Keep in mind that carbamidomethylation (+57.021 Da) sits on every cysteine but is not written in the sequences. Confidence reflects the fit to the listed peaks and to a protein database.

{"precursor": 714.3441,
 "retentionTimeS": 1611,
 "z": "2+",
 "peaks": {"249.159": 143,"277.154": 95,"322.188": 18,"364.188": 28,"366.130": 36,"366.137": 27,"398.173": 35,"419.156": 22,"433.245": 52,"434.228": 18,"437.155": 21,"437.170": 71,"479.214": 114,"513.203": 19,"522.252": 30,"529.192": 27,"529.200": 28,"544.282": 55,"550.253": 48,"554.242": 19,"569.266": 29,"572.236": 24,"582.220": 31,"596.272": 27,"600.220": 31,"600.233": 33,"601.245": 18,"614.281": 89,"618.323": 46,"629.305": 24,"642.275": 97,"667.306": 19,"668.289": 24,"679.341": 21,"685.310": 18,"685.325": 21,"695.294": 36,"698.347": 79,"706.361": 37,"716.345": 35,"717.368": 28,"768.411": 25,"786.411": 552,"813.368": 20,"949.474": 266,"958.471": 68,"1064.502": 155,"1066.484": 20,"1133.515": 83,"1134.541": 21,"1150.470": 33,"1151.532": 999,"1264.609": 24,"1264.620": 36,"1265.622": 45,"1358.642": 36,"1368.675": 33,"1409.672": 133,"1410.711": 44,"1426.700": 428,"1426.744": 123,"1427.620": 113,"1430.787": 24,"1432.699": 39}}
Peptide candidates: {"YISN[+0.9840]YAPNAANTK": 0.99}
Modified residues: deamidation on N4 | Formula: C63H94N16O22 | Monoisotopic mass: 1426.6729 Da | Precursor mass error: +0.6 ppm | Intensity explained: 61% | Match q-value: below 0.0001 | Precursor neutral mass: 1426.674 Da
Fragment assignments:
249.159,a2+
277.154,b2+
364.188,b3+
366.130,internal-SN[+0.9840]Y
433.245,y4+
437.170,internal-SN[+0.9840]YA
479.214,b4+
569.266,internal-PNAANT
614.281,a5+
618.323,y6+
642.275,b5+
698.347,y7-NH3+
786.411,y8+
949.474,y9+
1064.502,y10+
1066.484,b10+
1133.515,y11-H2O+
1151.532,y11+
1264.620,y12+
1265.622,y12+ M+1

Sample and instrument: The sample is from Chryseobacterium nematophagum. Sample details: material: culture supernatant (secreted proteins); genotype: wild type; time: overnight culture; extract: TCA precipitation. Digestion enzyme: trypsin. For these measurements the instrument was timsTOF HT.